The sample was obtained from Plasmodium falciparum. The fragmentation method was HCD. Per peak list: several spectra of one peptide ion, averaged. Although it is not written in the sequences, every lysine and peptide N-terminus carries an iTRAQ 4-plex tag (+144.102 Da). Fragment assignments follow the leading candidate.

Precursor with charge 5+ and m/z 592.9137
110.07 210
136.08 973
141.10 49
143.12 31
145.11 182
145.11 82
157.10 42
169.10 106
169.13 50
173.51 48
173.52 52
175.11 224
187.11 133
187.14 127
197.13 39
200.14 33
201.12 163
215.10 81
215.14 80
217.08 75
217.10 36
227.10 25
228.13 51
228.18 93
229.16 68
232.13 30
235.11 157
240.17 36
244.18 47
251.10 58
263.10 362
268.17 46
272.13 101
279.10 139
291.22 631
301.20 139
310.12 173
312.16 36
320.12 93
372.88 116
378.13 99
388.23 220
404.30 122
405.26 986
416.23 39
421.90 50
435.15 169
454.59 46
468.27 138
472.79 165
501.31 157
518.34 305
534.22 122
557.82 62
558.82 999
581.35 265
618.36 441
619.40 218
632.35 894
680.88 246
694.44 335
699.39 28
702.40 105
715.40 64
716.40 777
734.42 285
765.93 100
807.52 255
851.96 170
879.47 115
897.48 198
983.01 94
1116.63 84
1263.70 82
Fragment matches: 110.07 (Imm-H), 136.08 (Imm-Y), 141.10 (internal-PA-28), 145.11 (cleaved tag), 157.10 (internal-VG), 169.10 (internal-PA), 187.11 (internal-DV-28), 187.14 (internal-TL-28), 197.13 (internal-TL-18), 200.14 (internal-LN-28), 215.10 (internal-DV), 215.14 (internal-TL), 217.08 (internal-DT), 228.13 (internal-LN), 235.11 (internal-DF-28), 244.18 (b1), 251.10 (internal-YD-28), 263.10 (internal-DF), 268.17 (internal-PAV), 272.13 (internal-VGD), 279.10 (internal-YD), 291.22 (y1), 310.12 (internal-HGD), 320.12 (internal-GDF), 372.88 (b9^3), 378.13 (internal-DFD), 388.23 (y2-17), 405.26 (y2), 421.90 (b10^3), 435.15 (internal-GDFD), 468.27 (b3), 472.79 (b7^2), 518.34 (y3), 558.82 (b9^2), 581.35 (b4), 632.35 (b10^2), 680.88 (b11^2), 694.44 (b5), 716.40 (b12^2), 734.42 (y5), 765.93 (b13^2), 807.52 (b6), 851.96 (b15^2), 879.47 (y6-18), 897.48 (y6), 983.01 (b17^2), 1116.63 (b9), 1263.70 (b10)
Leading candidate: VSHLLIHGDFPAVGDFDVYDTLNK (almost certain)
Mods: only the fixed ones
Molecular formula: C131[13C]6H206N32[15N]2O39
Calculated mass: 2959.5323 Da
Intensity explained: 82%
Source protein: Purine nucleoside phosphorylase (PNP, Q8I3X4)
Species: Plasmodium falciparum
Residues the ladder does not order: S2-H3, G8-D9, G14-D15, F16-D17, D20-T21